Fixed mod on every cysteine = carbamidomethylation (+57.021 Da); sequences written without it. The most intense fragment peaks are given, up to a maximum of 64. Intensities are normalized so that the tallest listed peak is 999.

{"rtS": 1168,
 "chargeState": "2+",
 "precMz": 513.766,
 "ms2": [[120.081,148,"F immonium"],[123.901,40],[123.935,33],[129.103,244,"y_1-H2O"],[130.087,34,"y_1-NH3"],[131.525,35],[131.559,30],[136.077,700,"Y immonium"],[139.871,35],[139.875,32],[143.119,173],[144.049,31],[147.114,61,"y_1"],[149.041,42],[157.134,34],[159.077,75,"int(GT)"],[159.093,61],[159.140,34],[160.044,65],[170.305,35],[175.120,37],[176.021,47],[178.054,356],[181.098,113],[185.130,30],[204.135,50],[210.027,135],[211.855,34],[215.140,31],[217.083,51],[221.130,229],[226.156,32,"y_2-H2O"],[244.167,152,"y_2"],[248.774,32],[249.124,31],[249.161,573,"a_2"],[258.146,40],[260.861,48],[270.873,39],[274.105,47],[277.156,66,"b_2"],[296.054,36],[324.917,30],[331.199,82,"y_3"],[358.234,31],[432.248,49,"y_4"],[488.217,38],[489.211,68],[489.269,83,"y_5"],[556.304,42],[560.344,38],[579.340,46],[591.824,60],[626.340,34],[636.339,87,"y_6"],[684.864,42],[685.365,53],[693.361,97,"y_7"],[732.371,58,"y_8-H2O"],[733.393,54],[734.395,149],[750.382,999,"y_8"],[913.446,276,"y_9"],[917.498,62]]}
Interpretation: LYGGFGTSPK - 0.99
Mods: none
Formula: C48H71N11O14
Share of listed intensity explained: 58%
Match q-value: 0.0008
Termini: one end was not made by the enzyme
Stretches of unproven order: none

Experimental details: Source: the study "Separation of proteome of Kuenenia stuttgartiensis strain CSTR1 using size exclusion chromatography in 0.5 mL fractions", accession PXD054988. The specimen is from Candidatus Kuenenia stuttgartensis. Proteolytic enzyme: trypsin. Recorded with HCD fragmentation (instrument: Orbitrap Fusion).